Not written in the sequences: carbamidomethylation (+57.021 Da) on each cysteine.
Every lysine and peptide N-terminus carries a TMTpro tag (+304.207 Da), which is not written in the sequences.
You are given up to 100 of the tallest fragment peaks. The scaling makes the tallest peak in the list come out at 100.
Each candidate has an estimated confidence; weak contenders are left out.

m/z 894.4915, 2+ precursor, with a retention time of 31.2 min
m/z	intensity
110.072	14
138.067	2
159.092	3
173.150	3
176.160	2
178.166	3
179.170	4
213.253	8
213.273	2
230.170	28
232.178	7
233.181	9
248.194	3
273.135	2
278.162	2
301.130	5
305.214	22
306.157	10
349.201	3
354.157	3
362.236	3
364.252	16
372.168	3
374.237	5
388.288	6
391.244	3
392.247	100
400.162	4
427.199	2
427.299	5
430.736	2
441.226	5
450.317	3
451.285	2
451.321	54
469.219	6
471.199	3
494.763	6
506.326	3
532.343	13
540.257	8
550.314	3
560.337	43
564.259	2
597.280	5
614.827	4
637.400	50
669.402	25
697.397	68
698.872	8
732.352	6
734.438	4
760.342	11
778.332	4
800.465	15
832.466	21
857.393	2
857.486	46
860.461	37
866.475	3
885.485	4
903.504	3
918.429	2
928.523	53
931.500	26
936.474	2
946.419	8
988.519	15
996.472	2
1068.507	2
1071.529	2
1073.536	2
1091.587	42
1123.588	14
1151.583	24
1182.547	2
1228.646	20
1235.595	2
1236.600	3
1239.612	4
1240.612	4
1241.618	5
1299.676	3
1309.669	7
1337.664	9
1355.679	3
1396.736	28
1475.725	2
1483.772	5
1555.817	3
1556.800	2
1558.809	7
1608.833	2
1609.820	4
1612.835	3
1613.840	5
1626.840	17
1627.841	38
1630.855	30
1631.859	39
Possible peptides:
1. SPAHYAGYWK | confident, 99%
Calculated monoisotopic mass: 1786.9652 Da
Matched intensity: 70%
Protein: Enoyl-CoA delta isomerase 1, mitochondrial (ECI1, P42126)
Position in protein: 117-126
Taxon: Homo sapiens
Measured neutral mass: 1786.968 Da
Explained peaks:
ion	m/z
immonium H	110.07
immonium W	159.09
int HY-CO	273.14
int HY	301.13
tag ion	305.21
int PAH	306.16
a1	364.25
int AHY	372.17
b1	392.25
b5++	430.74
y1	451.32
int PAHY	469.22
b7++	494.76
a3	532.34
int PAHYA	540.26
b3	560.34
int PAHYAG	597.28
y7++	614.83
y2	637.40
a4	669.40
b4	697.40
y9++	698.87
y3	800.47
a5	832.47
y4	857.49
b5	860.46
parent-H2O++	885.49
a6	903.50
y5	928.52
b6	931.50
b7	988.52
y6	1091.59
a8	1123.59
b8	1151.58
y7	1228.65
y8	1299.68
a9	1309.67
b9	1337.66
y9	1396.74

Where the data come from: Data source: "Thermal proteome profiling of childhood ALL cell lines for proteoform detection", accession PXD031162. The sample material stems from Homo sapiens. Sample details: material: cells; health: childhood B cell precursor acute lymphoblastic leukemia; extract: soluble protein after heat treatment; fraction: 57. Enzyme: trypsin. MS instrument: Q Exactive HF | fragmentation: HCD.